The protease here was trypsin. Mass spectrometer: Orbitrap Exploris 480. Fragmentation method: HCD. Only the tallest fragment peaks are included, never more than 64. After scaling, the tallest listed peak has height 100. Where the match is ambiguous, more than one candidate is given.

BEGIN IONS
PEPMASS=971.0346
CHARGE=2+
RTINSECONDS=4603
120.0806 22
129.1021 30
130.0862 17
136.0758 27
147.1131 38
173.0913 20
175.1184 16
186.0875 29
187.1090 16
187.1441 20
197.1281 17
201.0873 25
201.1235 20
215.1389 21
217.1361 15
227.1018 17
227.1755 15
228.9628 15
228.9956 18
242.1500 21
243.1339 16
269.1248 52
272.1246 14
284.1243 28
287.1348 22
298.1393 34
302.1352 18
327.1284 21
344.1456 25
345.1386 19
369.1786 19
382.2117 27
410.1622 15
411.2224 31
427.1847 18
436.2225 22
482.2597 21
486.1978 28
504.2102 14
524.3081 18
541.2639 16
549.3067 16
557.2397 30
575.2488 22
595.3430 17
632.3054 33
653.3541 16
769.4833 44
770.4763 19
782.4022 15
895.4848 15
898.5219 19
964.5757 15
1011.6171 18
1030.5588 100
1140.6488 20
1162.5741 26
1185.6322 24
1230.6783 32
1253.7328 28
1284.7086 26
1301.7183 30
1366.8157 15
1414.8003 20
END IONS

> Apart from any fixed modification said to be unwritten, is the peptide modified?
None to report.

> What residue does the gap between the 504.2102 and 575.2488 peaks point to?
Between the peaks lies a gap of 71.0386, matching alanine (A), for which the residue mass is 71.0371.

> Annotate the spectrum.
129.1021 y(1)-H2O, 130.0862 y(1)-NH3, 147.1131 y(1), 173.0913 a(2), 201.0873 b(2), 284.1243 b(3)-H2O, 298.1393 internal-PEA, 302.1352 b(3), 411.2224 internal-PEAI, 427.1847 internal-EPEA, 486.1978 b(5)-H2O, 504.2102 b(5), 524.3081 internal-PEAII, 557.2397 b(6)-H2O, 575.2488 b(6), 769.4833 y(7), 898.5219 y(8), 1011.6171 y(9), 1140.6488 y(10), 1253.7328 y(11), 1366.8157 y(12)

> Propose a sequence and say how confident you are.
1. EATMAAILELEPEAIIVK [very strong, 99%]

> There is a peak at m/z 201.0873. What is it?
The ion b(2) gives the peak at m/z 201.0873; it corresponds to the first 2 residues (EA), charge 1+.

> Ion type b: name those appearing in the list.
b2, b3, b5 and b6.

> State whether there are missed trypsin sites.
Missed cleavages: none.